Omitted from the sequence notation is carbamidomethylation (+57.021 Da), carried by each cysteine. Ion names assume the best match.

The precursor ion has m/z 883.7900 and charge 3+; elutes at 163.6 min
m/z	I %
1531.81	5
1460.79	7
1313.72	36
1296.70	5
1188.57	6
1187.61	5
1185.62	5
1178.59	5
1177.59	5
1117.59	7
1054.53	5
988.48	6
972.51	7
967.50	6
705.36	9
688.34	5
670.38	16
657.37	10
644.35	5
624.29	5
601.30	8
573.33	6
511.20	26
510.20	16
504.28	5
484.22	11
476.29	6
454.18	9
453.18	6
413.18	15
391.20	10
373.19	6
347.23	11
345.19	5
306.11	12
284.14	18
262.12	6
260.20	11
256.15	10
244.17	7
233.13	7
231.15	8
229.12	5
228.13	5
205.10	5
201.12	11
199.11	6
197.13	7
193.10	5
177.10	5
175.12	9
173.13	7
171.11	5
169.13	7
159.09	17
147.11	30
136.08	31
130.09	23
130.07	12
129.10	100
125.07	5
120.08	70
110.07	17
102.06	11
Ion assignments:
129.10 y1-H2O+
120.08 immonium F
1313.72 y11+
136.08 immonium Y
147.11 y1+
130.09 y1-NH3+
284.14 internal PW
159.09 immonium W
670.38 y6+
413.18 internal PWE
484.22 internal PWEA
102.06 immonium E
201.12 internal SL
260.20 y2+
347.23 y3+
391.20 b3+
657.37 y11++
256.15 internal PW-CO
705.36 b6+
601.30 b5-NH3+
169.13 internal PV-CO
197.13 internal PV
1117.59 y9+
1460.79 y12+
173.13 internal SL-CO
972.51 y16++
573.33 y5+
988.48 b8+
373.19 b3-H2O+
1188.57 b10+
476.29 a4+
644.35 internal PVYRQ
504.28 b4+
228.13 internal LN
229.12 internal DL
1178.59 y20-NH3++
1531.81 y13+
688.34 b6-NH3+
1296.70 y11-NH3+
Best candidate: KFDLNSPWEAFPVYRQPPESLK via the M+1 peak
Confidence: probable, 90%
Modified residues: none
Molecular formula: C125H182N30O34
Cleavages seen: 13 of 21
Taxon: Homo sapiens
Residues whose order the peaks leave open: K1-D3, N5-S6, P7-W8, P12-V13, Y14-Q16, P18-E19

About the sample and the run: The sample material stems from Homo sapiens. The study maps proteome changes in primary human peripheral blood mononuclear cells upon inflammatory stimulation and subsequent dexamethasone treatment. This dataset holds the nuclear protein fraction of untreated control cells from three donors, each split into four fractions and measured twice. Conditions of this sample: material: peripheral blood mononuclear cells; treatment: untreated control; extract: nuclear proteins; method: Q Exactive LC-MS/MS. Peptides were produced with trypsin as the protease. Fragmentation | HCD.